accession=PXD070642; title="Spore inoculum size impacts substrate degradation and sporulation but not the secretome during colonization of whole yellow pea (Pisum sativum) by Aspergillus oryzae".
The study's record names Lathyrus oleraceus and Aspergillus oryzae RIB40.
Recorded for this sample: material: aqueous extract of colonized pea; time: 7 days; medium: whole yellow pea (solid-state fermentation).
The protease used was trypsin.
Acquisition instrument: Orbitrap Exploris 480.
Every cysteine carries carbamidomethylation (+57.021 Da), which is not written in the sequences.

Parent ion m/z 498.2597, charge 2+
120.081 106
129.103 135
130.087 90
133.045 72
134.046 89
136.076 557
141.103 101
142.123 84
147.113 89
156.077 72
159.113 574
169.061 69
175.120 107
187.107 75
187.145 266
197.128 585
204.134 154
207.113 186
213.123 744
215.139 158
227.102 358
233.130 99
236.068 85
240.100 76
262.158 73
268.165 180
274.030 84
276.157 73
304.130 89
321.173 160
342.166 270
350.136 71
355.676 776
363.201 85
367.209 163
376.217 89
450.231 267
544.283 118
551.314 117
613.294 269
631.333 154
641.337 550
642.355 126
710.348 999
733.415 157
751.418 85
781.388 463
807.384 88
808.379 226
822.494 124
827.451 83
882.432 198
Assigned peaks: 175.120 (y(1) +R), 363.201 (y(3) +TS), 450.231 (y(4) +S), 613.294 (y(5) +Y), 710.348 (y(6) +P), 355.676 (y(6)(2+)), 781.388 (y(7) +A), 882.432 (y(8) +T), 215.139 (b(2) +LT), 197.128 (b(2)-H2O), 268.165 (b(3)-H2O), 187.145 (a(2)), 136.076 (imm. Y)
Putative IDs: {"LTAPYSTSR": "99%"}
Molecular formula: C43H70N12O15
Precursor mass error: -3.5 ppm
Cleavages seen: 7 of 8
From protein: DNA, SC012 (AO090012000038, Q2UDT4)
Taxon: Aspergillus oryzae